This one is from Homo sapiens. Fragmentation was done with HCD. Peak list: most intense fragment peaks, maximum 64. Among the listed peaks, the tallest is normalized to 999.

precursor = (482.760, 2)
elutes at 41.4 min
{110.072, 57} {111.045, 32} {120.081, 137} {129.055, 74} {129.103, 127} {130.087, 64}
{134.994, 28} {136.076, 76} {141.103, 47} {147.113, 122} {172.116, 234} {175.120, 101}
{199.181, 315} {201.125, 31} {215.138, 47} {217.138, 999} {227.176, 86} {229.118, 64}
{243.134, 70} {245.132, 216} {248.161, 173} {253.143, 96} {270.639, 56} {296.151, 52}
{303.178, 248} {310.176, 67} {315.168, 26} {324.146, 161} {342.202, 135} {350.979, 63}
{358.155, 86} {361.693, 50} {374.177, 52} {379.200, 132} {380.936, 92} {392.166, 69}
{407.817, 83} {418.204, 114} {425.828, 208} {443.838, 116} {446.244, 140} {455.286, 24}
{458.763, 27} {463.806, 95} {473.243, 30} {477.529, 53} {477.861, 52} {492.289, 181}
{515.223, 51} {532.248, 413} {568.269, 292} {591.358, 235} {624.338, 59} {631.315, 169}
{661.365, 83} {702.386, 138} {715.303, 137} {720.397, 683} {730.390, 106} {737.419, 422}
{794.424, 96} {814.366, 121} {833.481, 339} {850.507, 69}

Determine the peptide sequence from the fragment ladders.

Given a precursor m/z of 482.760 and a charge of 2+, the neutral mass equals 963.505 Da.

Reading the y ions from the C-terminus, with water plus a proton (19.018) as the start:
y1 147.113: +128.095 = K
y2 248.161: +101.048 = T
y3 379.200: +131.039 = M
y4 492.289: +113.089 = L/I
y5 591.358: +99.069 = V
y6 720.397: +129.039 = E
y7 833.481: +113.084 = L/I
Interval from the last y ion to the full peptide (MH+): 131.03 = M

b ions, from the N-terminus, starting at a proton (1.007):
b2 245.132: +244.125 = a gap that fits F + P, or L/I + M (order open)
b3 374.177: +129.045 = E
b4 473.243: +99.066 = V

The peptide that matches is MLEVLMTK, with a calculated mass of 963.513 Da. Caveat: nothing in these steps tells L from I.

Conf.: probable, 90%
Marked peaks:
- y1, 147.11
- y2, 248.16
- y3, 379.20
- y4, 492.29
- y5, 591.36
- y6, 720.40
- y7, 833.48
- b2, 245.13
- b3, 374.18
- b4, 473.24
- y1-18, 129.10
- y1-17, 130.09
- y6-18, 702.39
- a2, 217.14
- internal LEV, 342.20
- internal LEVL, 455.29